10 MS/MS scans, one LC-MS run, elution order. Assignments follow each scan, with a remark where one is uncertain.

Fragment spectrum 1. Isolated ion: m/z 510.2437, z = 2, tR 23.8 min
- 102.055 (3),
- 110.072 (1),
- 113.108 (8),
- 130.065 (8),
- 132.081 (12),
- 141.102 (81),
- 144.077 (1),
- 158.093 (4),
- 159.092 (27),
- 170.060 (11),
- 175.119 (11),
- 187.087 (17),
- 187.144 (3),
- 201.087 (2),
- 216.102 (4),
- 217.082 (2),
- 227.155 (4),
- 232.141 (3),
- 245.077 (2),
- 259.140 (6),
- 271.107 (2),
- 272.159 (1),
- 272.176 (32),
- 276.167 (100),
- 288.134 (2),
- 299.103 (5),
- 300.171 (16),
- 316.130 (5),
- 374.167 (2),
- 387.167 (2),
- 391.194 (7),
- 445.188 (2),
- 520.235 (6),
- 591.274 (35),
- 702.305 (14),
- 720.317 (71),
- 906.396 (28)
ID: IWEAEDTR (confidence 0.99)
Marked peaks:
y1: 175.119
y2: 276.167
y3: 391.194
y4: 520.235
y5: 591.274
y6: 720.317
y7: 906.396
b2: 300.171
y1-NH3: 158.093
y2-NH3: 259.140
y3-NH3: 374.167
y6-H2O: 702.305
y7-NH3^2: 445.188
a2: 272.176
internal-EA: 201.087
internal-DT: 217.082
internal-ED: 245.077
internal-WE-CO: 288.134
internal-WE: 316.130
internal-WEA: 387.167
Imm-E: 102.055
Imm-W: 159.092

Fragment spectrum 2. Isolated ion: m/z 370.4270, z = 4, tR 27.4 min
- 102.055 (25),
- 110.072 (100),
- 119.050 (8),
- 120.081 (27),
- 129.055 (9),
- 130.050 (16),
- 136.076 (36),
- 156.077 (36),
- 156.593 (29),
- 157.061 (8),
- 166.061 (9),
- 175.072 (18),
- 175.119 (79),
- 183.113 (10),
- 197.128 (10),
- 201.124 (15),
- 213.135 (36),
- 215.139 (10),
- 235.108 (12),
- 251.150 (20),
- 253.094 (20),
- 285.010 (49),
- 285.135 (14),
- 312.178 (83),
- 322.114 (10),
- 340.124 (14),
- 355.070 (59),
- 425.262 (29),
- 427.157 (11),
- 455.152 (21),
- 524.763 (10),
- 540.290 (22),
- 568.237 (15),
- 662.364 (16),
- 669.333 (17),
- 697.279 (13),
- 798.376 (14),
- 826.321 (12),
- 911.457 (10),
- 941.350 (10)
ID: LDSDHLEEDIHR (confidence 0.99)
Marked peaks:
y1: 175.119
y2: 312.178
y2^2: 156.593
y3: 425.262
y3^2: 213.135
y4: 540.290
y5: 669.333
y6: 798.376
y7: 911.457
y8^2: 524.763
b5: 568.237
a2: 201.124
internal-HL: 251.150
internal-DH: 253.094
internal-SDH-H2O: 322.114
internal-SDH: 340.124
internal-DSDH: 455.152
Imm-E: 102.055
Imm-H: 110.072

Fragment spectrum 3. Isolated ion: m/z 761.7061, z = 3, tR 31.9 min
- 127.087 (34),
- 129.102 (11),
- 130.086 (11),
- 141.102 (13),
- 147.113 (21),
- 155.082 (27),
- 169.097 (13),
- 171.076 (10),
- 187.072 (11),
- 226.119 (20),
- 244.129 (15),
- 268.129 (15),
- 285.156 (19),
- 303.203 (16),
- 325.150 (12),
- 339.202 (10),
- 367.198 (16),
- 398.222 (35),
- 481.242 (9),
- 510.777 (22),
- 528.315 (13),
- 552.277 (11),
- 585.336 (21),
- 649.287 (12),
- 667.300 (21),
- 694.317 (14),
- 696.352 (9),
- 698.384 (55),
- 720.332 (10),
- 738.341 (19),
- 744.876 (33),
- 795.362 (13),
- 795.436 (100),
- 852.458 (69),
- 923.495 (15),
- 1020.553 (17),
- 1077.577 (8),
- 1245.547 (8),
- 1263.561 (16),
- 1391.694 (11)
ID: GEGGPP[Oxidation]GVAGPP[Oxidation]GGSGPAGPP[Oxidation]GPQGVK (confidence 0.65)
Marked peaks:
y1: 147.113
y3: 303.203
y5: 528.315
y6: 585.336
y7: 698.384
y8: 795.436
y8^2: 398.222
y9: 852.458
y10: 923.495
y11: 1020.553
y11^2: 510.777
y12: 1077.577
y16: 1391.694
y16^2: 696.352
y17^2: 744.876
b2: 187.072
b8: 667.300
b9: 738.341
b10: 795.362
b16: 1263.561
y1-H2O: 129.102
y1-NH3: 130.086
b9-H2O: 720.332
b16-H2O: 1245.547
internal-GP-CO: 127.087
internal-PA-CO: 141.102
internal-GP: 155.082
internal-PA: 169.097
internal-P[Oxidation]G: 171.076
internal-PQ: 226.119
internal-GPP[Oxidation]: 268.129
internal-QGV: 285.156
internal-GGPP[Oxidation]: 325.150
internal-PP[Oxidation]GV: 367.198
internal-P[Oxidation]GPQGV: 552.277

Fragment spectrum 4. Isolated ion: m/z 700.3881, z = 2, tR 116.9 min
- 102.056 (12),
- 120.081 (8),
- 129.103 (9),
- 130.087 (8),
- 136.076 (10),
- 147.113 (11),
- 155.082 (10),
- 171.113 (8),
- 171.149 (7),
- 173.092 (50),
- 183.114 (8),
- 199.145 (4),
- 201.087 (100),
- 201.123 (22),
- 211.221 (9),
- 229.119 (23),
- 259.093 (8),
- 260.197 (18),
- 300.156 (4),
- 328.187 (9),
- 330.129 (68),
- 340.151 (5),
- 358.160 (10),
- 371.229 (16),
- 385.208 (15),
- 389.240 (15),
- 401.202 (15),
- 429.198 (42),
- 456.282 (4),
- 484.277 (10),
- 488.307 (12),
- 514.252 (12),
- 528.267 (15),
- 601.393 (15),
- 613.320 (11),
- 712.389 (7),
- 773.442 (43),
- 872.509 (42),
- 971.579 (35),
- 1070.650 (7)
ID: AEEVVVGDLVEIK (confidence 0.99)
Marked peaks:
y1: 147.113
y2: 260.197
y3: 389.240
y4: 488.307
y5: 601.393
y7: 773.442
y8: 872.509
y9: 971.579
y10: 1070.650
b2: 201.087
b3: 330.129
b4: 429.198
b5: 528.267
y1-H2O: 129.103
y1-NH3: 130.087
y3-H2O: 371.229
a2: 173.092
a4: 401.202
internal-VV-CO: 171.149
internal-VV: 199.145
internal-EV-CO: 201.123
internal-EV: 229.119
internal-EE: 259.093
internal-EVV: 328.187
internal-EEV-H2O: 340.151
internal-EEV: 358.160
internal-VGDL: 385.208
Imm-E: 102.056

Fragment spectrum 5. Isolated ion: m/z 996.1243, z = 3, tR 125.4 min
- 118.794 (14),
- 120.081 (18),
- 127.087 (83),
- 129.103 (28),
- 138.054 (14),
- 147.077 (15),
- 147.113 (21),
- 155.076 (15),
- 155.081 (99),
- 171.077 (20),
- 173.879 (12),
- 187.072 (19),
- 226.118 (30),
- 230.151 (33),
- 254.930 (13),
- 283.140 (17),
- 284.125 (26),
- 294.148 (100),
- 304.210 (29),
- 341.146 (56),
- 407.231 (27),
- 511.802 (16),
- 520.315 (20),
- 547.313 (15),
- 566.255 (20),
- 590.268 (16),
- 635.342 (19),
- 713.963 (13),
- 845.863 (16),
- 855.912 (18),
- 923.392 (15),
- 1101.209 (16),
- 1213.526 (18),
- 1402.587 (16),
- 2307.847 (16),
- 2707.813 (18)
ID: GPEGPQGPP[Oxidation]GHQGPP[Oxidation]GP[Oxidation]DEC[Carbamidomethyl]EILDIIM[Oxidation]K (confidence 0.10); or GPEGPQGPP[Oxidation]GHQGP[Oxidation]P[Oxidation]GPDEC[Carbamidomethyl]EILDIIM[Oxidation]K (confidence 0.10); or GPEGPQGP[Oxidation]P[Oxidation]GHQGPP[Oxidation]GPDEC[Carbamidomethyl]EILDIIM[Oxidation]K (confidence 0.10)
Marked peaks (first sequence):
y1: 147.113
y2: 294.148
y3: 407.231
y4: 520.315
y5: 635.342
b2: 155.081
b3: 284.125
b4: 341.146
b6: 566.255
y1-H2O: 129.103
y2-CH4SO: 230.151
b18-NH3^2: 845.863
a2: 127.087
internal-P[Oxidation]G: 171.077
internal-EG: 187.072
internal-PQ: 226.118
internal-GPQ: 283.140
internal-PP[Oxidation]GHQG: 590.268

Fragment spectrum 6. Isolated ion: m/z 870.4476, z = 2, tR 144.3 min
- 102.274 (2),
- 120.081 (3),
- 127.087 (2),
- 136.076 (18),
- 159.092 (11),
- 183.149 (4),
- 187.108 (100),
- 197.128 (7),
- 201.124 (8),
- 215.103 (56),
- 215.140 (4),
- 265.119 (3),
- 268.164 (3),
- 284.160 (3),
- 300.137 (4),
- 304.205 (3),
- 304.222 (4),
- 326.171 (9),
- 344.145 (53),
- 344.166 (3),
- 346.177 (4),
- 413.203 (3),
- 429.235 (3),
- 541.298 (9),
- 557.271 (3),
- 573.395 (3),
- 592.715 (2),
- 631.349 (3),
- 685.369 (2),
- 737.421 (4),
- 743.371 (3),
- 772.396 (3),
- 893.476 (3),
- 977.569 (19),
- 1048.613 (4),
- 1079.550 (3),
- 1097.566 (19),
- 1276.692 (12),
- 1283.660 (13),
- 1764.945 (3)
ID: DVEIPLDSKPVSSWPA (confidence 0.50)
Marked peaks:
y2: 187.108
y7: 743.371
y12: 1283.660
b2: 215.103
b3: 344.145
internal-PV: 197.128
internal-PVS: 284.160
internal-PLD: 326.171
internal-PLDS: 413.203
internal-PLDSK: 541.298
internal-PVSSW: 557.271
Imm-W: 159.092

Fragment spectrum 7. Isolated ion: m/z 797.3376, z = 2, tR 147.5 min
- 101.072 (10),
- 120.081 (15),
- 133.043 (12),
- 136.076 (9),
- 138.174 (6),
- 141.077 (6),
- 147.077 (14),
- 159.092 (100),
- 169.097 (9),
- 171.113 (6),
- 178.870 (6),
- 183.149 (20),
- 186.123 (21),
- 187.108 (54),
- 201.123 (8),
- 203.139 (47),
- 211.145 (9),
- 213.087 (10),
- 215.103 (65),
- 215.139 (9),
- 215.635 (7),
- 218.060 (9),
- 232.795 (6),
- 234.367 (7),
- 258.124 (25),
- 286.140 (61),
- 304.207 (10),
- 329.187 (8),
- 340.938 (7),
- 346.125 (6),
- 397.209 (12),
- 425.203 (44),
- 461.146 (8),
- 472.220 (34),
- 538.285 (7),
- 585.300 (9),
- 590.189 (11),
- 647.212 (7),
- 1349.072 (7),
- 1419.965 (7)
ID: DVAWLGEC[Carbamidomethyl]DQGC[Carbamidomethyl]LA (confidence 0.80)
Marked peaks:
y2: 203.139
b2: 215.103
b3: 286.140
b4: 472.220
b5: 585.300
a2: 187.108
internal-VA: 171.113
internal-GC[Carbamidomethyl]: 218.060
internal-AW: 258.124
internal-C[Carbamidomethyl]DQG: 461.146
Imm-Q: 101.072
Imm-C(cam): 133.043
Imm-W: 159.092

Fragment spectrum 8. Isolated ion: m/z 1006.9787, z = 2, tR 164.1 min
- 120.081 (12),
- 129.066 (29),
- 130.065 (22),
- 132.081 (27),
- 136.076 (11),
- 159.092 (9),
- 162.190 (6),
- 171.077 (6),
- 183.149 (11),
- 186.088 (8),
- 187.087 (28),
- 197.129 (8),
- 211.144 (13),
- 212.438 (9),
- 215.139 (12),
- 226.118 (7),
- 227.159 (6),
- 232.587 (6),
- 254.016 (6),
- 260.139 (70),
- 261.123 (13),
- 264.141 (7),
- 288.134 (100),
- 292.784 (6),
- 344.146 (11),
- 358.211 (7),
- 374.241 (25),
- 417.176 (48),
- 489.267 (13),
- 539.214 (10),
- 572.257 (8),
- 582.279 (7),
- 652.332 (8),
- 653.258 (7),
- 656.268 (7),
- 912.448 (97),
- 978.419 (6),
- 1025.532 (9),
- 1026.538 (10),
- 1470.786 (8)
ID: TWEIDDIDIPYYDNLK (confidence 0.90)
Marked peaks:
y3: 374.241
y4: 489.267
y5: 652.332
y7: 912.448
y8: 1025.532
b2: 288.134
b3: 417.176
a2: 260.139
internal-IP-CO: 183.149
internal-IP: 211.144
internal-PY: 261.123
internal-IDD: 344.146
internal-PYYD: 539.214
internal-PYYDN: 653.258
Imm-Y: 136.076
Imm-W: 159.092
y8 13C: 1026.538

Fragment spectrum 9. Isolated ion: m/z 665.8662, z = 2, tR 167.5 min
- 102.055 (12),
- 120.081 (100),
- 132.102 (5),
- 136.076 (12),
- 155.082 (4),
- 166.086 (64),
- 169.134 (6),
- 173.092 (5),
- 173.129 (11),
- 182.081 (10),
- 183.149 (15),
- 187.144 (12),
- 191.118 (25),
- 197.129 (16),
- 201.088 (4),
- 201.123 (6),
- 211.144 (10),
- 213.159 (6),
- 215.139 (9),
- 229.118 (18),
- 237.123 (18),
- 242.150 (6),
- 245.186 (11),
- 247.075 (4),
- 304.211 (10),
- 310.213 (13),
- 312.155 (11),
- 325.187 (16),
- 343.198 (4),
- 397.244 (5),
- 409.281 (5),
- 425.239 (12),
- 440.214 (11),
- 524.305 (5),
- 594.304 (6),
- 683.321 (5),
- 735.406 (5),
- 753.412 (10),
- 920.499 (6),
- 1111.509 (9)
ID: AGLTVDPVIVEAF (confidence 0.90)
Marked peaks:
y1: 166.086
y2: 237.123
b3: 242.150
b4: 343.198
b8: 753.412
b4-H2O: 325.187
b8-H2O: 735.406
internal-PV-CO: 169.134
internal-EA-CO: 173.092
internal-TV-CO: 173.129
internal-LT-CO: 187.144
internal-PV: 197.129
internal-EA: 201.088
internal-TV: 201.123
internal-VI: 213.159
internal-LT: 215.139
internal-VE: 229.118
internal-PVI: 310.213
internal-VDP: 312.155
internal-PVIV: 409.281
internal-DPVI: 425.239
Imm-E: 102.055
Imm-F: 120.081

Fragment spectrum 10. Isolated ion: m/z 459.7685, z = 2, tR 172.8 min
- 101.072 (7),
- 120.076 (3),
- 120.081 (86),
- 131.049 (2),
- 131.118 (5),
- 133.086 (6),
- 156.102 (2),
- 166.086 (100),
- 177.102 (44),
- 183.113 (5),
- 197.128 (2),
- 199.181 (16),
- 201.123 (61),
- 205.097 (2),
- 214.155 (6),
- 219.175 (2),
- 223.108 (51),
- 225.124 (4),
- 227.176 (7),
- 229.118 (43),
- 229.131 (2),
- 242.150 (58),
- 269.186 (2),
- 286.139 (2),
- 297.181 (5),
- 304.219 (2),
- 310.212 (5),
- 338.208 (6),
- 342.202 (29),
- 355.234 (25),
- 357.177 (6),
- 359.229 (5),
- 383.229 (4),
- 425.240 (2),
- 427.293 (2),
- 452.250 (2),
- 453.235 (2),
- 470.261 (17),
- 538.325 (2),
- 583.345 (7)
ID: DILQLIGF (confidence 0.99)
Marked peaks:
y1: 166.086
y2: 223.108
b2: 229.118
b3: 342.202
b4: 470.261
b5: 583.345
y2-H2O: 205.097
b4-H2O: 452.250
b4-NH3: 453.235
a2: 201.123
internal-IL-CO: 199.181
internal-LQ-CO: 214.155
internal-IL: 227.176
internal-LQ: 242.150
internal-ILQ: 355.234
Imm-Q: 101.072
Imm-F: 120.081

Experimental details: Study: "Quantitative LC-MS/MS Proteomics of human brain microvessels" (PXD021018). The sample analysed here came from Homo sapiens. Conditions of this sample: material: brain microvessels; extract: tryptic peptides (FASP). Proteolysis was carried out with trypsin. Fragmentation was carried out by HCD, with Q Exactive HF as the instrument.